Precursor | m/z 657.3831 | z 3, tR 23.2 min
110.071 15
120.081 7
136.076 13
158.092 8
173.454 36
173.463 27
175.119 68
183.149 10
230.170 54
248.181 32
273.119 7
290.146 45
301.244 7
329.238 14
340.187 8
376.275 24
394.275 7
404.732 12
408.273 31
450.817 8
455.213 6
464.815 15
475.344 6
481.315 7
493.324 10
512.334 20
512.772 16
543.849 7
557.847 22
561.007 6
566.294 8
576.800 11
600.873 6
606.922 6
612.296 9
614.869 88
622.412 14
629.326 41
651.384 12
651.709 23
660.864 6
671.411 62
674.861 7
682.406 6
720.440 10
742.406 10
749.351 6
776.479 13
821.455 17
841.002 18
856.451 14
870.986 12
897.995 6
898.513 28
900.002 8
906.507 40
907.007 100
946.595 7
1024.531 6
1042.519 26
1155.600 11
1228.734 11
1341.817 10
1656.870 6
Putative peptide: [TMT6plex]-VK[TMT6plex]ELGENLPIEDR - 99%
Elemental formula: C81[13C]8H150N20[15N]2O27 | Matched intensity: 57% | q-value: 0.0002 | Source protein: Serine/threonine-protein phosphatase 2A 65 kDa regulatory subunit A beta isoform (PPP2R1B, P30154) | Species: Homo sapiens | Precursor neutral mass: 1969.127 Da
Peaks accounted for: b7^2 = 614.869 | y1 = 175.119 | b8^2 = 671.411 | tag ion = 230.170 | y2 = 290.146 | y5 = 629.326 | b3^2 = 408.273 | b12^2 = 898.513 | y9 = 1042.519 | prec-17^3 = 651.709 | b6^2 = 557.847 | b11^2 = 841.002 | y12^2 = 821.455 | b4^2 = 464.815 | b1 = 329.238 | y7 = 856.451 | b10^2 = 776.479 | prec-18^3 = 651.384 | b7 = 1228.734 | y10 = 1155.600 | b8 = 1341.817 | y6 = 742.406 | b5^2 = 493.324 | y5-17 = 612.296 | y1-17 = 158.092 | int. PIE = 340.187 | a1 = 301.244 | y2-17 = 273.119 | int. PIED = 455.213

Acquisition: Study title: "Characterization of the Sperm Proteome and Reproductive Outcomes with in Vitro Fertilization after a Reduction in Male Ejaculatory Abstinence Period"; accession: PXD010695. In terms of species, the sample is from Homo sapiens. Recorded for this sample: material: sperm from semen; clinical group: normal. Peptides were generated by digestion with trypsin. Precursors were fragmented using HCD; instrument: Orbitrap Fusion.